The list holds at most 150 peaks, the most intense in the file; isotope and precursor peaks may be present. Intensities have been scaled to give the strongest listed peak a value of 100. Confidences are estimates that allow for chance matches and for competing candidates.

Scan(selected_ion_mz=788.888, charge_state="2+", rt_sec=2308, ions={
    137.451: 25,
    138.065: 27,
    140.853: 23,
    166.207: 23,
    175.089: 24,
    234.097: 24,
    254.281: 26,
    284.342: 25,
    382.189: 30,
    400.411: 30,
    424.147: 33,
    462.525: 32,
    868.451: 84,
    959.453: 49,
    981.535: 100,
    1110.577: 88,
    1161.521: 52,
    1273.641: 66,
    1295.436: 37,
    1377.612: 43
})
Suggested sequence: MATYEILHSDTPAK
Chance of being right: 0.90
Mods: none; Molecular formula: C69H109N17O23S; Explained intensity: 49%; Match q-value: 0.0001; Species: Staphylococcus aureus; Measured neutral mass: 1575.761 Da; Residues the ladder does not order: M1-T3, L7-D10, T11-K14
Fragment annotation: 981.535 y9, 1110.577 y10, 868.451 y8, 1273.641 y11, 1161.521 b10, 175.089 a2

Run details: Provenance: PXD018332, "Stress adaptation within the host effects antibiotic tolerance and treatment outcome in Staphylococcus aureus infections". The sample was prepared from Staphylococcus aureus. The study asks how host-mediated stress (acidic pH, neutrophils, murine abscesses) and antibiotic treatment promote antibiotic-tolerant persisters in Staphylococcus aureus. Proteomics of insoluble protein fractions was used to link protein aggregation with dormancy and regrowth. The proteins had been digested by trypsin. Mass spectrometer used: Q Exactive.